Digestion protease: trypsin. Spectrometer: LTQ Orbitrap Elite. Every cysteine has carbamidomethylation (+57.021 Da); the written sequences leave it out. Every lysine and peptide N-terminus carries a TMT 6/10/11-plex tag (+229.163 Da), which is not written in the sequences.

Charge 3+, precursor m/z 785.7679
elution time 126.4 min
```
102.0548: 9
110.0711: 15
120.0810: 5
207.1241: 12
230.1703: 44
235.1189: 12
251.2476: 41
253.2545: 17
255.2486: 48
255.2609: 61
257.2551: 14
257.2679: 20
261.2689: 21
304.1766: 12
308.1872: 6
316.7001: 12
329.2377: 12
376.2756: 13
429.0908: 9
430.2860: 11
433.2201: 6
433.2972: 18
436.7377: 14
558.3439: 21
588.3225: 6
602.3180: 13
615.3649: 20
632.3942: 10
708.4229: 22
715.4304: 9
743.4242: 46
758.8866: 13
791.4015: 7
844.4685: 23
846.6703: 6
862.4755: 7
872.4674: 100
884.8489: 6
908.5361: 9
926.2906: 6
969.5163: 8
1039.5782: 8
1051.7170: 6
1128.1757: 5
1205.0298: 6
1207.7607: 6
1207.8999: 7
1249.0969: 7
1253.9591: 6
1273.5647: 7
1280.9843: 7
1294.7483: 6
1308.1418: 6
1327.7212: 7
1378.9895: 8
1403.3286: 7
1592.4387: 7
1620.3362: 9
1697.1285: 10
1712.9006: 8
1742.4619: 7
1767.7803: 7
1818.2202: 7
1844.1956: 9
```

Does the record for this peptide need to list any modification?
No, none to report.

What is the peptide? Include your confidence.
VTQGQEPPHLMSLFQGK - very high, 99%

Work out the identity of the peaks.
102.0548,imm(E)
110.0711,imm(H)
120.0810,imm(F)
230.1703,tag ion
329.2377,b1
376.2756,y1
430.2860,b2
433.2972,y2
558.3439,b3
602.3180,b9^2
615.3649,b4
708.4229,y4
715.4304,a5
743.4242,b5
758.8866,b12-18^2
844.4685,a6
872.4674,b6
908.5361,y6
969.5163,b7
1039.5782,y7

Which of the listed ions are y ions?
y1, y2, y4, y6 and y7.